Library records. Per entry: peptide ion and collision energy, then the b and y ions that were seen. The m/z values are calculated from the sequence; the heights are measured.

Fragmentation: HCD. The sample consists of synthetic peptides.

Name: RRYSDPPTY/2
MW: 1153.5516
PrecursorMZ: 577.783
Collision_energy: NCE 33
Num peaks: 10
182.081 2 y1
283.129 3 y2
339.670 21 b5++
380.182 13 y3
388.196 1 b6++
436.722 1 b7++
477.234 100 y4
487.246 2 b8++
563.305 2 b4
678.332 65 b5

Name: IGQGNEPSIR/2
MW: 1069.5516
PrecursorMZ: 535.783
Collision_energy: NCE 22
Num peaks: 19
171.113 11 b2
175.119 13 y1
288.203 2 y2
299.171 32 b3
356.193 9 b4
375.235 4 y3
450.730 89 y8++
470.236 12 b5
472.288 100 y4
479.241 51 y9++
599.278 18 b6
601.330 20 y5
696.331 2 b7
715.373 17 y6
772.395 75 y7
783.363 2 b8
896.447 4 b9
900.453 9 y8
957.475 37 y9

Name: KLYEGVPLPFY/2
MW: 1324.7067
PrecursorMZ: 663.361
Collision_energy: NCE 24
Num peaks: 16
182.081 9 y1
329.150 3 y2
394.221 4 b7++
405.250 1 b3
426.202 82 y3
450.763 3 b8++
499.289 19 b9++
534.292 3 b4
539.286 1 y4
572.824 5 b10++
636.339 22 y5
690.382 32 b6
787.435 2 b7
792.429 2 y7
900.519 100 b8
1144.640 11 b10

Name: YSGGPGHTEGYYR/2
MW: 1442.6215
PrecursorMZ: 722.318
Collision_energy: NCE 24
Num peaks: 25
175.119 12 y1
251.103 5 b2
338.182 7 y2
365.146 7 b4
463.212 7 y7++
501.246 1 y3
519.220 4 b6
540.249 57 y9++
558.267 19 y4
568.760 32 y10++
597.270 100 y11++
640.786 47 y12++
656.279 25 b7
687.310 16 y5
757.326 8 b8
788.357 35 y6
886.369 11 b9
925.416 19 y7
982.438 7 y8
1079.490 21 y9
1106.454 5 b11
1136.512 4 y10
1193.533 8 y11
1269.517 5 b12
1280.565 3 y12

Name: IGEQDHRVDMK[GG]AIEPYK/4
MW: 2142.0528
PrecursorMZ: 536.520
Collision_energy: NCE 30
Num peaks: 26
147.113 17 y1
171.113 8 b2
300.155 2 b3
310.176 8 y2
325.181 2 y5++
407.229 38 y3
498.909 4 b12+++
525.752 8 b9++
534.280 8 y12+++
536.271 46 y4
543.241 6 b5
591.272 10 b10++
615.309 4 y14+++
649.356 15 y5
658.323 23 y15+++
666.323 6 b16+++
677.330 100 y16+++
680.300 3 b6
712.341 8 b11++
720.393 19 y6
747.860 17 b12++
800.917 8 y12++
858.430 6 y13++
868.923 3 b14++
922.460 4 y14++
1093.571 3 y8

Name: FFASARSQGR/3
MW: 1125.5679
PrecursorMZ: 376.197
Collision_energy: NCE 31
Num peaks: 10
175.119 10 y1
232.140 2 y2
295.144 3 b2
337.688 3 y6++
360.199 2 y3
381.204 14 y7++
416.723 100 y8++
447.231 7 y4
448.225 1 b8++
490.257 63 y9++

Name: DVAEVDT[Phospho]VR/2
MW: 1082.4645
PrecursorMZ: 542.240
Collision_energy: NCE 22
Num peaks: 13
175.119 8 y1
215.103 53 b2
274.187 7 y2
286.140 24 b3
399.673 2 y6++
415.182 25 b4
435.192 36 y7++
455.201 2 y3
514.251 7 b5
570.228 29 y4
669.297 46 y5
798.339 33 y6
869.376 100 y7